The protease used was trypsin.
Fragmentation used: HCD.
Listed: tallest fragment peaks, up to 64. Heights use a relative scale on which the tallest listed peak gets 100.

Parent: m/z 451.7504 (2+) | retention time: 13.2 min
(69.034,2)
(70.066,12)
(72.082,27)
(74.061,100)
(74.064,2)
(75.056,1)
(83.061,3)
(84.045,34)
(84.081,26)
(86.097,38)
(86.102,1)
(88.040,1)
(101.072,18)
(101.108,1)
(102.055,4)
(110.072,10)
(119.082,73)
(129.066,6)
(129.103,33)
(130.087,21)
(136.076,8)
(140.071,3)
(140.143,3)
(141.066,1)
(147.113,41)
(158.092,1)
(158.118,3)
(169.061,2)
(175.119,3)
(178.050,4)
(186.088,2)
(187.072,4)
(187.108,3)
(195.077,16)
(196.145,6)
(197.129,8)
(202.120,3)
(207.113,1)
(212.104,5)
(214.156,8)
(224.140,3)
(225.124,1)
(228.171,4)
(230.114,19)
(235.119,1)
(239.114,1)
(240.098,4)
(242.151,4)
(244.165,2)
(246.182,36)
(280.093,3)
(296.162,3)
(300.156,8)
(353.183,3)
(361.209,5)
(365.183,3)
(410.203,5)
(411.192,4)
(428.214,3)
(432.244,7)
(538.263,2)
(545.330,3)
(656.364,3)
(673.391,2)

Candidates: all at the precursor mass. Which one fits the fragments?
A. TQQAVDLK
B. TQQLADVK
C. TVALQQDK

Result: B, TQQLADVK. Per candidate, the matched b and y ions number 4 for A, 7 for B and 1 for C.

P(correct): 99%
Peak annotations:
- 147.113: y1
- 246.182: y2
- 361.209: y3
- 432.244: y4
- 545.330: y5
- 673.391: y6
- 230.114: b2
- 129.103: y1-H2O
- 130.087: y1-NH3
- 228.171: y2-H2O
- 656.364: y6-NH3
- 212.104: b2-H2O
- 74.061: a1
- 202.120: a2
- 187.072: AD internal
- 214.156: QL-CO internal
- 242.151: QL internal
- 300.156: LAD internal
- 428.214: QLAD internal
- 72.082: Imm-V
- 84.045: Imm-Q-NH3
- 84.081: Imm-K-NH3
- 86.097: Imm-L/I
- 88.040: Imm-D
- 101.072: Imm-Q
- 101.108: Imm-K